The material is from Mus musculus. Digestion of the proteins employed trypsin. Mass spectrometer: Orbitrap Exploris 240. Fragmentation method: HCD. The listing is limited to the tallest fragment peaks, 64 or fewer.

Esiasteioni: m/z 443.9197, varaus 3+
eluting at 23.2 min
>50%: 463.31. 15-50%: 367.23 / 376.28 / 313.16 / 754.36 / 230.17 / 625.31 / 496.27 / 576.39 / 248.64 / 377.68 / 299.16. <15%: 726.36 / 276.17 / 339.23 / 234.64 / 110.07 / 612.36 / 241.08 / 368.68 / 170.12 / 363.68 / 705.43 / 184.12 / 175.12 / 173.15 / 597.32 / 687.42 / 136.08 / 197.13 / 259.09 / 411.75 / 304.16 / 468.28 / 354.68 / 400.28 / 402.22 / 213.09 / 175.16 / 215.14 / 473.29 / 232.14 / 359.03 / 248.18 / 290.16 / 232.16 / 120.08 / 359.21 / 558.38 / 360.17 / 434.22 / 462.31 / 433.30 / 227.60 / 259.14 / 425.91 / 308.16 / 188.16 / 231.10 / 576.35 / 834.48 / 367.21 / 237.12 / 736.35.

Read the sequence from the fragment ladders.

Neutral mass 1328.737 Da (precursor m/z 443.9197, 3+).

Take water plus a proton (19.018) as the start and read the y series from the C-terminus:
y1 376.28: +357.26 = K(+229.16)
y2 463.31: +87.03 = S
y3 576.39: +113.08 = L/I
y4 705.43: +129.04 = E
y5 834.48: +129.05 = E
End of the y ladder to MH+: 495.26 = tentatively E + H, after taking off the terminal +229.16, order unknown

Take a proton (1.007) as the start and read the b series from the N-terminus:
b1 367.23: +366.22 = H with the terminal +229.16
b2 496.27: +129.04 = E
b3 625.31: +129.04 = E
b4 754.36: +129.05 = E
The whole peptide (MH+ - H2O) lies 557.37 above the last b ion, matching a gap of unknown composition

It matches [+229.1629]-HEEELSK[+229.1629], which is 1328.734 Da by calculation. The ladders do not distinguish L from I.

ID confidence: near certain
Peak annotations: 110.07 is immonium H | 184.12 is b1^2 | 230.17 is tag ion | 231.10 is internal EE-28 | 232.16 is y2^2 | 241.08 is internal EE-18 | 248.64 is b2^2 | 259.09 is internal EE | 304.16 is b3-18^2 | 313.16 is b3^2 | 339.23 is a1 | 367.23 is b1 | 368.68 is b4-18^2 | 376.28 is y1 | 377.68 is b4^2 | 434.22 is b5^2 | 463.31 is y2 | 468.28 is a2 | 496.27 is b2 | 558.38 is y3-18 | 576.39 is y3 | 597.32 is a3 | 625.31 is b3 | 687.42 is y4-18 | 705.43 is y4 | 726.36 is a4 | 736.35 is b4-18 | 754.36 is b4 | 834.48 is y5